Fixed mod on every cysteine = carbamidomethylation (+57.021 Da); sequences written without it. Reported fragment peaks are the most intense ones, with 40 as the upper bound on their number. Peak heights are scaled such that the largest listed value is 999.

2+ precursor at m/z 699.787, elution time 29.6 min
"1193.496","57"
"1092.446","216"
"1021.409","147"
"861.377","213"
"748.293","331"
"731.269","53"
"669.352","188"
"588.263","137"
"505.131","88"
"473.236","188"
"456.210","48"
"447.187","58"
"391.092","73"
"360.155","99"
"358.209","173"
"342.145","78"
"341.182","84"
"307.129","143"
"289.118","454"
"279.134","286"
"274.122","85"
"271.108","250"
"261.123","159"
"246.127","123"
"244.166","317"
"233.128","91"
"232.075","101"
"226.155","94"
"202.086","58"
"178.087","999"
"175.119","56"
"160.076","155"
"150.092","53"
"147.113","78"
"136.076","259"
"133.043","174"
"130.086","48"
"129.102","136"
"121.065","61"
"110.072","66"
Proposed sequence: (+42.01)-YTACLCDDNPK, 0.99
Modified residues: acetylation on the N-terminus
Cleavages seen: 10 of 10
From protein: Prolactin-inducible protein (PIP, P12273)
Residues: 86-96
Protein's organism: Homo sapiens
Order taken from the database: none
Annotated peaks: [(147.11, "y(1) +K"), (244.17, "y(2) +P"), (358.21, "y(3) +N"), (473.24, "y(4) +D"), (588.26, "y(5) +D"), (748.29, "y(6) +C"), (861.38, "y(7) +L"), (1021.41, "y(8) +C"), (1092.45, "y(9) +A"), (1193.50, "y(10) +T"), (307.13, "b(2) +(+42.01)-YT"), (129.10, "y(1)-H2O"), (130.09, "y(1)-NH3"), (226.16, "y(2)-H2O"), (341.18, "y(3)-NH3"), (456.21, "y(4)-NH3"), (731.27, "y(6)-NH3"), (289.12, "b(2)-H2O"), (360.16, "b(3)-H2O"), (178.09, "a(1)"), (279.13, "a(2)"), (232.08, "int. AC"), (246.13, "int. CL-CO"), (274.12, "int. CL"), (391.09, "int. CDD"), (133.04, "immonium C(cam)"), (136.08, "immonium Y")]

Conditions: The biological source of the sample is Homo sapiens. Sample details: material: ejaculated spermatozoa. Proteins were subjected to digestion with trypsin. MS/MS fragmentation: HCD.